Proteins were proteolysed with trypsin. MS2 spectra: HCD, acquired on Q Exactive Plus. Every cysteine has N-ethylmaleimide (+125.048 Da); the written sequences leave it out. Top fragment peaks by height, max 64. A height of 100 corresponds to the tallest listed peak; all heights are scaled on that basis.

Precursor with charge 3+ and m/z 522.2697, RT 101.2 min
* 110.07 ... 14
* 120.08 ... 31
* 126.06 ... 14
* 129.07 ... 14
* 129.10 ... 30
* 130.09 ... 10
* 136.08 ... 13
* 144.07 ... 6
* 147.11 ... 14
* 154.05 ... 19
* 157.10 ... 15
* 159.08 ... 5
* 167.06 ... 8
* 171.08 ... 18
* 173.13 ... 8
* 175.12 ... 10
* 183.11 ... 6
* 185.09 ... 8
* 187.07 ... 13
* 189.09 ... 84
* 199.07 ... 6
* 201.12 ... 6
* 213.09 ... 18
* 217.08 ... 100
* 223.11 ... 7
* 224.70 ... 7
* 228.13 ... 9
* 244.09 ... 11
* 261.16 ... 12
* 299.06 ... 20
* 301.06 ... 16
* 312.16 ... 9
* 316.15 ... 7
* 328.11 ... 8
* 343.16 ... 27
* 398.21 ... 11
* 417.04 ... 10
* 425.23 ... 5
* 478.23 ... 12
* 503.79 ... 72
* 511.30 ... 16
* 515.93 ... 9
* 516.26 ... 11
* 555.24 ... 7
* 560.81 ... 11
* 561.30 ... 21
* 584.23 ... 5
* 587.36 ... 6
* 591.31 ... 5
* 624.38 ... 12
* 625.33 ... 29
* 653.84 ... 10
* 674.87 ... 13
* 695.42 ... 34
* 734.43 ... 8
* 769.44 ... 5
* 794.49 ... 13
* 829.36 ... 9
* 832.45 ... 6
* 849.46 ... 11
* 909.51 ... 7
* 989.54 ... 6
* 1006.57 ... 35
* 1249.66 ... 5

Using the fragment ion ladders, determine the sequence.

Precursor: m/z 522.2697; charge: 3+; neutral mass: 1563.787 Da.

Beginning at water plus a proton (19.018), read the y ions from the C-terminus:
y1 147.11: +128.09 = K
y2 261.16: +114.05 = N
y3 398.21: +137.05 = H
y4 511.30: +113.09 = L/I
y5 624.38: +113.08 = L/I
y6 695.42: +71.04 = A
y7 794.49: +99.07 = V
y8 909.51: +115.02 = D
y9 1006.57: +97.06 = P
y ion 1249.66: +243.09 = a gap that may be D + Q, or E + N, or G + W (this step gives no order)
Whole peptide (MH+) minus the last y ion: 315.13 = a gap that may be E + W (this step gives no order)

Starting from a proton (1.007), the b series reads from the N-terminus:
b2 217.08: +216.07 = a gap that may be D + T, or E + S (this step gives no order)
b3 316.15: +99.07 = V

Reading, N- to C-terminus: [216.07 Da]V[243.09 Da]PDVALLHNK (unresolved stretches are given as masses). Any L could be I.

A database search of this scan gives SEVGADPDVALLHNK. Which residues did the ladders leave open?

216.07 Da is SE, whose residues add up to 216.075.
243.09 Da is GAD, whose residues add up to 243.086.
The peptide's calculated mass is 1563.789 Da.

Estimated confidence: 99%
Explained peaks:
m/z 147.11: y(1) +K
m/z 261.16: y(2) +N
m/z 398.21: y(3) +H
m/z 511.30: y(4) +L
m/z 624.38: y(5) +L
m/z 695.42: y(6) +A
m/z 794.49: y(7) +V
m/z 909.51: y(8) +D
m/z 1006.57: y(9) +P
m/z 503.79: y(9) 2+
m/z 561.30: y(10) 2+ +D
m/z 1249.66: y(12) +GA
m/z 625.33: y(12) 2+
m/z 674.87: y(13) 2+ +V
m/z 217.08: b(2) +SE
m/z 316.15: b(3) +V
m/z 129.10: y(1)-H2O
m/z 130.09: y(1)-NH3
m/z 989.54: y(9)-NH3
m/z 199.07: b(2)-H2O
m/z 189.09: a(2)
m/z 516.26: parent-H2O 3+
m/z 129.07: int GA
m/z 157.10: int VG
m/z 159.08: int AD-CO
m/z 185.09: int DP-CO
m/z 187.07: int AD
m/z 213.09: int DP
m/z 228.13: int VGA
m/z 244.09: int GAD
m/z 312.16: int PDV
m/z 328.11: int DPD
m/z 343.16: int VGAD
m/z 110.07: imm H